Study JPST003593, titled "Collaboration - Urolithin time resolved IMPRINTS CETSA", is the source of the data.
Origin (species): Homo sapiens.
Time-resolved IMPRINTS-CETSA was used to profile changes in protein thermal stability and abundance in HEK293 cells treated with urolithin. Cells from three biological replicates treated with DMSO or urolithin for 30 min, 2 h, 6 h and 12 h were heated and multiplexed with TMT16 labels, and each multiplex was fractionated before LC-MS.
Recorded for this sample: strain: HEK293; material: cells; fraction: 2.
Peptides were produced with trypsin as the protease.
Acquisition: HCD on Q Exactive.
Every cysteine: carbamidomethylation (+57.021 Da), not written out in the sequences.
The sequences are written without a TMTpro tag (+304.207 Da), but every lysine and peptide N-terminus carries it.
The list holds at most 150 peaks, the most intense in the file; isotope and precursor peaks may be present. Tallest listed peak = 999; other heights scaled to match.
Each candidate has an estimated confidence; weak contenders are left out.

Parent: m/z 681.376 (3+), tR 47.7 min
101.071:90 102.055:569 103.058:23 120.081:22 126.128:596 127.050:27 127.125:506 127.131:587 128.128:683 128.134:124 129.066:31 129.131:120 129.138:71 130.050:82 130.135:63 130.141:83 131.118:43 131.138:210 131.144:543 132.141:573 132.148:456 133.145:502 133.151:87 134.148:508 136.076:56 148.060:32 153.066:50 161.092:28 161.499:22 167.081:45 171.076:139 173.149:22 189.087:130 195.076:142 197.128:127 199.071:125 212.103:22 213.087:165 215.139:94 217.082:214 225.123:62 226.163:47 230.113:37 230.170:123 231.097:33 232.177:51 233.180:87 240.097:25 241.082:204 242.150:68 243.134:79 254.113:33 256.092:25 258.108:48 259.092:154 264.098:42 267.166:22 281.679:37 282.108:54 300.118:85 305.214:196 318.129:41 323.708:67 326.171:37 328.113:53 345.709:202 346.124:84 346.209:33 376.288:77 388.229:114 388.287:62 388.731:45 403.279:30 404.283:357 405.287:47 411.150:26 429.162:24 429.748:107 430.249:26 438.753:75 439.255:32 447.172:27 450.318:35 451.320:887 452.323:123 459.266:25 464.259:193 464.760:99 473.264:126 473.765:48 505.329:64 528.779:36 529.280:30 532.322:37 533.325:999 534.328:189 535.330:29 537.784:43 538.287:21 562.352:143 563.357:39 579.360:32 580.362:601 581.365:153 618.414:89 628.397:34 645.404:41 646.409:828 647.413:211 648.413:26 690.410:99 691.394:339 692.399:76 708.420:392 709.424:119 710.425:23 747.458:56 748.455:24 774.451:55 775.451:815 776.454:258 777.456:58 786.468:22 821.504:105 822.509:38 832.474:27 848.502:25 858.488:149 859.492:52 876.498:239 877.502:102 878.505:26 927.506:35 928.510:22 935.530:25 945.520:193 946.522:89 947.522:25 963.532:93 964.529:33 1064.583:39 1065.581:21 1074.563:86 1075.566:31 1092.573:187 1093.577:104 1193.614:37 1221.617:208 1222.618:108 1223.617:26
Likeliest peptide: VEIETSEEIQEK
Confidence: high, 99%
Mods: only the fixed ones
Theoretical neutral mass: 2041.1076 Da
Explained intensity: 87%
Cleavages seen: 11 of 11
From protein: Mediator of DNA damage checkpoint protein 1 (MDC1, Q14676)
Location: 892-903
Precursor neutral mass: 2041.106 Da
Ions assigned: imm Q 101.071 | imm E 102.055 | imm E 13C 103.058 | reporter 126.128 | reporter 127.125 | reporter 127.131 | reporter 128.128 | reporter 128.134 | reporter 129.131 | reporter 129.138 | reporter 130.135 | reporter 130.141 | reporter 131.138 | reporter 131.144 | reporter 132.141 | reporter 132.148 | reporter 133.145 | reporter 133.151 | reporter 134.148 | int TS-28 161.092 | int TS-18 171.076 | int TS 189.087 | int SE-18 199.071 | int ET-18 213.087 | int EI-28 215.139 | int SE 217.082 | int EI-18 225.123 | y1^2 226.163 | int QE-28 230.113 | int ET 231.097 | int QE-18 240.097 | int EE-18 241.082 | int IQ 242.150 | int EI 243.134 | int QE 258.108 | int EE 259.092 | y2-18^2 281.679 | int ETS-18 300.118 | whole tag 305.214 | int ETS 318.129 | int SEE-18 328.113 | y3-18^2 345.709 | int SEE 346.124 | y3-18^2 13C 346.209 | a1 376.288 | b1 404.283 | b1 13C 405.287 | int ETSE 447.172 | y1 451.320 | y1 13C 452.323 | a2 505.329 | b2 533.325 | b2 13C 534.328 | b2 13C2 535.330 | y2-18 562.352 | y2-18 13C 563.357 | y2 580.362 | y2 13C 581.365 | a3 618.414 | b3-18 628.397 | b3 646.409 | b3 13C 647.413 | b3 13C2 648.413 | y3-18 690.410 | y3-17 691.394 | y3-17 13C 692.399 | y3 708.420 | y3 13C 709.424 | y3 13C2 710.425 | a4 747.458 | a4 13C 748.455 | b4 775.451 | b4 13C 776.454 | b4 13C2 777.456 | y4 821.504 | y4 13C 822.509 | a5 848.502 | b5-18 858.488 | b5-18 13C 859.492 | b5 876.498 | b5 13C 877.502 | b5 13C2 878.505 | a6 935.530 | b6-18 945.520 | b6-18 13C 946.522 | b6-18 13C2 947.522 | b6 963.532 | b6 13C 964.529 | a7 1064.583 | a7 13C 1065.581 | b7-18 1074.563 | b7-18 13C 1075.566 | b7 1092.573 | b7 13C 1093.577 | a8 1193.614 | b8 1221.617 | b8 13C 1222.618 | b8 13C2 1223.617